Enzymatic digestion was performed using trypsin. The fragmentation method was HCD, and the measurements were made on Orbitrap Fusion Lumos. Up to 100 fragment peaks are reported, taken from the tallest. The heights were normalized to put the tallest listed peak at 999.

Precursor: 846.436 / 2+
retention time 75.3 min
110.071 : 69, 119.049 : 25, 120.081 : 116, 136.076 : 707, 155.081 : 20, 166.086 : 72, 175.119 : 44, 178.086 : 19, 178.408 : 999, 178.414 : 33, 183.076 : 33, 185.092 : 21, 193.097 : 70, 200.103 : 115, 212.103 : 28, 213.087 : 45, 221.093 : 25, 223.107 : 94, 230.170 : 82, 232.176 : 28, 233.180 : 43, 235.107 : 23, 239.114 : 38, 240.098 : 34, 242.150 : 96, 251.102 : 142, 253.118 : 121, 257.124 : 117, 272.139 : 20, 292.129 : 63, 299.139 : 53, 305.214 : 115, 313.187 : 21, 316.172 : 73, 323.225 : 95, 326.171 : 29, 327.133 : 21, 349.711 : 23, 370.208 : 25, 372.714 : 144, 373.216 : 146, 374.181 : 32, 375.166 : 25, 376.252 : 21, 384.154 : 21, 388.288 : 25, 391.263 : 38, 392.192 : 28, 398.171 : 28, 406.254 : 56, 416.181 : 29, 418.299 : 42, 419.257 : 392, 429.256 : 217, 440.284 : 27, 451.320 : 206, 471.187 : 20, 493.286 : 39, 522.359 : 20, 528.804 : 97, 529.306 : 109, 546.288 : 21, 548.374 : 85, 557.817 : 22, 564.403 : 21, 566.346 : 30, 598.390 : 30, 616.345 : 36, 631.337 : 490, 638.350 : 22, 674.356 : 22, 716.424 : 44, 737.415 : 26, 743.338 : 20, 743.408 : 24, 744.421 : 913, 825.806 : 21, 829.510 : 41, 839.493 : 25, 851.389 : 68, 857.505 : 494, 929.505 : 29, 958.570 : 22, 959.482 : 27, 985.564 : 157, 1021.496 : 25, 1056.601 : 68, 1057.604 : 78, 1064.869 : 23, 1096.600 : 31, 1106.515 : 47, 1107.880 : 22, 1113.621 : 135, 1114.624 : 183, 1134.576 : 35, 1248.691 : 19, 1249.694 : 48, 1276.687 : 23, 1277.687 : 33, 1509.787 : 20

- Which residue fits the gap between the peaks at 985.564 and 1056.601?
  A residue mass of 71.037, that of alanine (A), matches the observed gap of 71.037.

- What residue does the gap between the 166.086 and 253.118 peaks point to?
  Gap 87.032: serine (S), residue mass 87.032.

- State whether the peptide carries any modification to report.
  Yes, it carries a TMTpro tag on the N-terminus.

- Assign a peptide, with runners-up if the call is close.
  [TMTpro]-NPDLIQAGYYSF - 99%

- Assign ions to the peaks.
  120.081 immonium F, 136.076 immonium Y, 166.086 y(1)+, 185.092 PD-CO internal, 193.097 GY-CO internal, 200.103 QA internal, 213.087 PD internal, 221.093 GY internal, 223.107 YS-CO internal, 235.107 y(2)-H2O+, 242.150 IQ internal, 251.102 YS internal, 253.118 y(2)+, 257.124 QAG internal, 292.129 AGY internal, 299.139 YY-CO internal, 305.214 whole tag, 313.187 IQA internal, 326.171 PDL internal, 327.133 YY internal, 370.208 IQAG internal, 384.154 GYY internal, 391.263 a(1)+, 398.171 y(3)-H2O+, 416.181 y(3)+, 419.257 b(1)+, 471.187 GYYS internal, 631.337 b(3)+, 638.350 PDLIQA internal, 716.424 a(4)+, 744.421 b(4)+, 829.510 a(5)+, 839.493 b(5)-H2O+, 857.505 b(5)+, 985.564 b(6)+, 1056.601 b(7)+, 1057.604 b(7)+ 13C, 1096.600 b(8)-NH3+, 1113.621 b(8)+, 1114.624 b(8)+ 13C, 1248.691 a(9)+, 1276.687 b(9)+, 1277.687 b(9)+ 13C

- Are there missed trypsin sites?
  No missed sites.